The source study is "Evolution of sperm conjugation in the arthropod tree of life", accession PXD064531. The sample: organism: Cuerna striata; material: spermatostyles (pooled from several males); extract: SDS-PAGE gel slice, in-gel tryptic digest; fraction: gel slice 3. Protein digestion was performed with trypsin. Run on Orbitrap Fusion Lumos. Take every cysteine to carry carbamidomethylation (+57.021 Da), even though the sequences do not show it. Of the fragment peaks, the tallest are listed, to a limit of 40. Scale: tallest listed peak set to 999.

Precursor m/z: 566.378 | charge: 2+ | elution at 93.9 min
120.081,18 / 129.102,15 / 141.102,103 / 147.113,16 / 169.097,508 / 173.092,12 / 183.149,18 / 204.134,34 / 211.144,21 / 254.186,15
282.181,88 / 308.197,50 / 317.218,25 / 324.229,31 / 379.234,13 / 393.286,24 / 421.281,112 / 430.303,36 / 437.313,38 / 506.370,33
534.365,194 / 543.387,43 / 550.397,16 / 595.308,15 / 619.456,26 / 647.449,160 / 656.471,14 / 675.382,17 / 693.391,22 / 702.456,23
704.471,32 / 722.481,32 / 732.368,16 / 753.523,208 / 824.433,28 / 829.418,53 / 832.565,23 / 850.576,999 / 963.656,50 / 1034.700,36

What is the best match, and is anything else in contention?
PAIPPIILIGK (very strong, 99%)

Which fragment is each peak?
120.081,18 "unknown" / 129.102,15 "y1-H2O+" / 141.102,103 "a2+" / 147.113,16 "y1+" / 169.097,508 "b2+" / 173.092,12 "unknown" / 183.149,18 "int. IP-CO" / 204.134,34 "y2+" / 211.144,21 "int. IP" / 254.186,15 "a3+"
282.181,88 "b3+" / 308.197,50 "int. IPP" / 317.218,25 "y3+" / 324.229,31 "int. PII" / 379.234,13 "b4+" / 393.286,24 "unknown" / 421.281,112 "int. IPPI" / 430.303,36 "y4+" / 437.313,38 "int. PIIL" / 506.370,33 "unknown"
534.365,194 "int. PPIIL" / 543.387,43 "y5+" / 550.397,16 "int. PIILI" / 595.308,15 "unknown" / 619.456,26 "unknown" / 647.449,160 "int. PPIILI" / 656.471,14 "y6+" / 675.382,17 "unknown" / 693.391,22 "unknown" / 702.456,23 "b7+"
704.471,32 "unknown" / 722.481,32 "unknown" / 732.368,16 "unknown" / 753.523,208 "y7+" / 824.433,28 "unknown" / 829.418,53 "unknown" / 832.565,23 "unknown" / 850.576,999 "y8+" / 963.656,50 "y9+" / 1034.700,36 "y10+"

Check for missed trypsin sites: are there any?
There are none.